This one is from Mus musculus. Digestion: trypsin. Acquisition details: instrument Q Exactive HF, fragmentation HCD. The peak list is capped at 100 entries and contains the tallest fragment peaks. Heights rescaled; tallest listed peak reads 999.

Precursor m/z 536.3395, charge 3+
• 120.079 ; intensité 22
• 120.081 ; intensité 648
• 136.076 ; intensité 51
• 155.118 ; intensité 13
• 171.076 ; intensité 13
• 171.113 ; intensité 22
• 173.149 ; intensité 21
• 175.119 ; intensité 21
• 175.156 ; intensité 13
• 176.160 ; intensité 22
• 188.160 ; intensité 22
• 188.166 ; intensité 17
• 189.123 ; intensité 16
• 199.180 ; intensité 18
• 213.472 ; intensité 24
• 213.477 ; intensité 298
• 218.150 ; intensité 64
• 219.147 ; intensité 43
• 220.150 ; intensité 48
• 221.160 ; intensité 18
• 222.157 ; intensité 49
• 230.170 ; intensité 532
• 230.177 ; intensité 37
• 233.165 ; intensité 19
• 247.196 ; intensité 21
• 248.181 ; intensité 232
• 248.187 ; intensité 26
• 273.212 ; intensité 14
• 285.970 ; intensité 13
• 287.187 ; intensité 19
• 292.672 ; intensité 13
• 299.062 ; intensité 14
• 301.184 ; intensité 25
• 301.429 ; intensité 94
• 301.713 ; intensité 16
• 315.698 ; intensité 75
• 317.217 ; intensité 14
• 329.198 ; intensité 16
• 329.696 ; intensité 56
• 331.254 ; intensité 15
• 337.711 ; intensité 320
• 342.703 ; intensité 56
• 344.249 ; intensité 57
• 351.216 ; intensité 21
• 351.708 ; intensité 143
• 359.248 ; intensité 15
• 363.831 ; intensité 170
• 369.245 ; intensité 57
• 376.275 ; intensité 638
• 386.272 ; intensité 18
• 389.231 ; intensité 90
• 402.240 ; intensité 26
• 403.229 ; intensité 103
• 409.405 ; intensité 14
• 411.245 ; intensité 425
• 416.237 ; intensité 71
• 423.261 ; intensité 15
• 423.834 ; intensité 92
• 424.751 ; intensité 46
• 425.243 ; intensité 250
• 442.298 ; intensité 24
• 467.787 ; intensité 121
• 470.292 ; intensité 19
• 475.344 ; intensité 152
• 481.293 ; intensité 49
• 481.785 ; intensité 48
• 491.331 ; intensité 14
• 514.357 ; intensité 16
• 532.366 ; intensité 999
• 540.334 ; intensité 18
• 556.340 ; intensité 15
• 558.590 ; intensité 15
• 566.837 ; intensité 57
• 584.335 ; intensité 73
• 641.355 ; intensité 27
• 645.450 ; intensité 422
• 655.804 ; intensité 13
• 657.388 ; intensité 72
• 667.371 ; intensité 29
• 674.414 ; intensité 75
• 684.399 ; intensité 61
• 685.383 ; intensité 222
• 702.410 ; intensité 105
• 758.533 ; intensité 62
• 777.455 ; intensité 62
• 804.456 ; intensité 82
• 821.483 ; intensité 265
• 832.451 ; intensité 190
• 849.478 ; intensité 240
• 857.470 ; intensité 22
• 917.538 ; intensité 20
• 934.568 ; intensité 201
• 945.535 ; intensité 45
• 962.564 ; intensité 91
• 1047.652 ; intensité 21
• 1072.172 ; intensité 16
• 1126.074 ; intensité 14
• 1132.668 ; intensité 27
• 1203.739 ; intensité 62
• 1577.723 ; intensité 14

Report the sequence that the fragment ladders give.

Neutral precursor mass: 1605.997 Da, from m/z 536.3395 at charge 3+.

The y-ion series, read from the C-terminus, with a start of 19.018 (water plus a proton):
y1 376.275: +357.257 = K(+229.16)
y2 475.344: +99.069 = V
y3 532.366: +57.022 = G
y4 645.450: +113.084 = L/I
y5 758.533: +113.083 = L/I
Last y ion to whole peptide (MH+): 848.47 = a stretch of undetermined residues

b series read N-terminus first; origin at a proton (1.007):
b1 386.272: +385.265 = R with the terminal +229.16
b? 702.410: +316.138 = possibly C(+57.02) + R (order not shown)
b? 849.478: +147.068 = F
b? 962.564: +113.086 = L/I
b? 1132.668: +170.104 = possibly A + V, or G + L/I (order not shown)
From the last b ion to the whole peptide (MH+, less water): 456.33 = possibly K(+229.16) + V (order not shown)

That gives [TMT6plex]-R(316.138 Da)FLLGVK[TMT6plex]; these steps do not settle the rest. Read L as L or I.

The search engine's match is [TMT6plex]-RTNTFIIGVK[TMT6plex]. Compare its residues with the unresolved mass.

TNT accounts for the 316.138 gap (calc. 316.138).
Peptide mass: 1605.997 Da (calculated).

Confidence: 99%
Fragment annotation: 532.366: y3 | 120.081: immonium F | 376.275: y1 | 230.170: intact tag | 645.450: y4 | 821.483: a5 | 425.243: b5^2 | 849.478: b5 | 685.383: b4-NH3 | 934.568: a6 | 832.451: b5-NH3 | 475.344: y2 | 351.708: b4^2 | 702.410: b4 | 962.564: b6 | 674.414: a4 | 584.335: b3-NH3 | 416.237: b5-H2O^2 | 758.533: y5 | 1203.739: y9-H2O | 684.399: b4-H2O | 566.837: b8^2 | 342.703: b4-H2O^2 | 481.785: b6^2 | 945.535: b6-NH3 | 1132.668: b8 | 301.184: b3^2 | 171.113: int(IG) | 470.292: b2-NH3 | 386.272: b1 | 514.357: y3-H2O | 359.248: y1-NH3 | 292.672: b3-NH3^2